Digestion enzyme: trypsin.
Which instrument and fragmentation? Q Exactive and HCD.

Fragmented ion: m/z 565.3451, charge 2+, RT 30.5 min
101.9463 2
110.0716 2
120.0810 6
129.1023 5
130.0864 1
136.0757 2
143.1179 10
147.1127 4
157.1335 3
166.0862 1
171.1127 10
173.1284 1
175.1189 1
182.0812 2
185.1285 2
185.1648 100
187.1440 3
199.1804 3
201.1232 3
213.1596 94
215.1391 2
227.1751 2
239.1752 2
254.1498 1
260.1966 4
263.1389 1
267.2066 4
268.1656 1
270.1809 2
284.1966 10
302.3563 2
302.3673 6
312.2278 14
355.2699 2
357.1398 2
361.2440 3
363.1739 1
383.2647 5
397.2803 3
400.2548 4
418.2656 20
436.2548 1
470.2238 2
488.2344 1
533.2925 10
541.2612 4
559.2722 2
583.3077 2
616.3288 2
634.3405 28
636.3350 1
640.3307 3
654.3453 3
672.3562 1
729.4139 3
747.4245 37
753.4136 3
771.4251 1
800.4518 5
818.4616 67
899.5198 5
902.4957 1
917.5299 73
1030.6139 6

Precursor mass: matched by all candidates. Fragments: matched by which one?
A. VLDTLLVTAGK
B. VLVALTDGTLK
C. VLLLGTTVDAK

B
b and y ions matched in the spectrum: 4 for A, 13 for B and 6 for C.

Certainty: 99%
Peak assignments:
y1-H2O: 129.1023
y1-NH3: 130.0864
VA-CO internal: 143.1179
y1: 147.1127
AL-CO internal: 157.1335
VA internal: 171.1127
AL internal: 185.1285
a2: 185.1648
LT-CO internal: 187.1440
b2: 213.1596
LT internal: 215.1391
y2: 260.1966
LVA internal: 284.1966
b3: 312.2278
a4: 355.2699
y3: 361.2440
b4: 383.2647
LVAL internal: 397.2803
y4-H2O: 400.2548
y4: 418.2656
y5: 533.2925
y6-H2O: 616.3288
y6: 634.3405
y7-H2O: 729.4139
y7: 747.4245
y8-H2O: 800.4518
y8: 818.4616
y9-H2O: 899.5198
y9: 917.5299
y10: 1030.6139